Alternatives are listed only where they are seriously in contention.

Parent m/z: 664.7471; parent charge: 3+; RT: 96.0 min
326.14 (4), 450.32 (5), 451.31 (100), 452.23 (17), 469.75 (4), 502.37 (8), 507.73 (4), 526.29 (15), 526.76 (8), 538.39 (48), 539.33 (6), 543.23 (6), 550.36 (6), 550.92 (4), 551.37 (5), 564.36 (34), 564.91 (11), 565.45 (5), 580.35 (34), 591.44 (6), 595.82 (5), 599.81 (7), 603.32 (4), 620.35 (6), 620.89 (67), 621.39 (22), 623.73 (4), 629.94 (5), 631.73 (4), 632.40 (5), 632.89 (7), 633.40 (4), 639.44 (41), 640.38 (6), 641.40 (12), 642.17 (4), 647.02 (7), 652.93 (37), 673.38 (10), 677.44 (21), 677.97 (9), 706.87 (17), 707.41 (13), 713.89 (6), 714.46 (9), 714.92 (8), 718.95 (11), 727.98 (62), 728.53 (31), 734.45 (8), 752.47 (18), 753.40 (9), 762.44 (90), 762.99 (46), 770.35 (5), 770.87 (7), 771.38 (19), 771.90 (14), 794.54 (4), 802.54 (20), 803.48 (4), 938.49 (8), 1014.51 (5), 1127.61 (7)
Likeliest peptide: (+304.21)-IAALEPDLILTSK(+304.21)
Probability: 99%
Modifications: a TMTpro tag on the N-terminus and a TMTpro tag on K13
Elemental formula: C79[13C]14H160N16[15N]4O26
Calculated mass: 1991.2164 Da
Error: +1.6 ppm
Explained intensity: 59%
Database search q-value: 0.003
Taxon: Streptomyces formicae
Neutral mass: 1991.219 Da
Termini: one end was not made by the enzyme
Fragment matches:
450.32: b6++
451.31: y1
452.23: y1 iso1
538.39: y2
539.33: y2 iso1
564.36: b8++
595.82: y8++
620.89: b9++
639.44: y3
640.38: y3 iso1
673.38: b4
677.44: b10++
718.95: b11-H2O++
727.98: b11++
734.45: y4-H2O
752.47: y4
753.40: y4 iso1
762.44: b12-H2O++
771.38: b12++
802.54: b5
803.48: b5 iso1
1014.51: b7
1127.61: b8

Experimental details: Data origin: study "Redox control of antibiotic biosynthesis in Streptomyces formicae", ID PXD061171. Sampled organism(s): Streptomyces formicae. The peptides result from digestion with trypsin. Mass spectrometer: Orbitrap Eclipse. Fragmentation method: CID. Low-resolution MS/MS; allow 0.5 m/z on fragment masses.